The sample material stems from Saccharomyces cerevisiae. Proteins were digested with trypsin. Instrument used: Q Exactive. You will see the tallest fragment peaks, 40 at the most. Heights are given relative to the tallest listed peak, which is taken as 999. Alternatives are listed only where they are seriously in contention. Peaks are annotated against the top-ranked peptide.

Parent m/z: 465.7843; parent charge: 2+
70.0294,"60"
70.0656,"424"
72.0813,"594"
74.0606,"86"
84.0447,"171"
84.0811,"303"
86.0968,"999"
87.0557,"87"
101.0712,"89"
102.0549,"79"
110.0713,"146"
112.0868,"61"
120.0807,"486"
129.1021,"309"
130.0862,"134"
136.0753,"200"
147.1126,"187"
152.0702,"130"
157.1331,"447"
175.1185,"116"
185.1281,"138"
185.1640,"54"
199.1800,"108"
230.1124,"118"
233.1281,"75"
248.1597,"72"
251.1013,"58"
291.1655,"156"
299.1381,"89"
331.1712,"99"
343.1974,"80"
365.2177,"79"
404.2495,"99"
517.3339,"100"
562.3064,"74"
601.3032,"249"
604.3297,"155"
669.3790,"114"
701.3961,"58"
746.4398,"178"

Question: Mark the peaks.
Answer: 86.10: imm(L/I) | 157.13: a2+ | 129.10: y1-H2O+ | 84.08: imm(K-NH3) | 147.11: y1+ | 746.44: y7+ | 84.04: imm(Q-NH3) | 291.17: y3+ | 185.13: b2+ | 130.09: y1-NH3+ | 517.33: y5+ | 404.25: y4+ | 101.07: imm(Q) | 74.06: imm(T) | 343.20: int. ITQ

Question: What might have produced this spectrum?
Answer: AITQIISGK
Posterior probability: 99%

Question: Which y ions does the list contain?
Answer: y1, y3, y4, y5 and y7.

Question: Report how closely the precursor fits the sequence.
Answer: The theoretical m/z is 465.7846, which gives an error of -0.6 ppm.

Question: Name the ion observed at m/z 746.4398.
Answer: You are looking at y7+ at m/z 746.4398, which corresponds to the last 7 residues (TQIISGK), charge 1+.